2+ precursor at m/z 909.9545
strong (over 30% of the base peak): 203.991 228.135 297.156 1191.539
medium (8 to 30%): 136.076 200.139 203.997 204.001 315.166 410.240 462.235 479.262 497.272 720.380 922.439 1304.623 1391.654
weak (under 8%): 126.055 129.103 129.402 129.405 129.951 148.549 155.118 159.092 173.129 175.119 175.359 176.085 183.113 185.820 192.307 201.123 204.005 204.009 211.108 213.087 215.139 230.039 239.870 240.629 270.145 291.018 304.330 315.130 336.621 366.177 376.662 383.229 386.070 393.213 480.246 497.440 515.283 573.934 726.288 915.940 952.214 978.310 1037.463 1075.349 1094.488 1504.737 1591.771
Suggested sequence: NLSISLPGDSDGFQVNR (prob. 99%)
Formula: C77H123N23O28
Explained intensity: 65%
Backbone bonds with an ion: 10 of 16
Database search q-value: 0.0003
Precursor neutral mass: 1817.894 Da
Labelled peaks:
1191.539	y11
228.135	b2
297.156	b3-H2O
200.139	a2
720.380	y6
1391.654	y13
922.439	y8
410.240	b4-H2O
1304.623	y12
315.166	b3
497.272	b5-H2O
201.123	internal LS
173.129	internal LS-CO
175.119	y1
1094.488	y10
1591.771	y15
183.113	internal LS-H2O
1504.737	y14
515.283	b5
211.108	b2-NH3
1037.463	y9

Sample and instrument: Proteins were cut into peptides with trypsin. Data acquired on Q Exactive.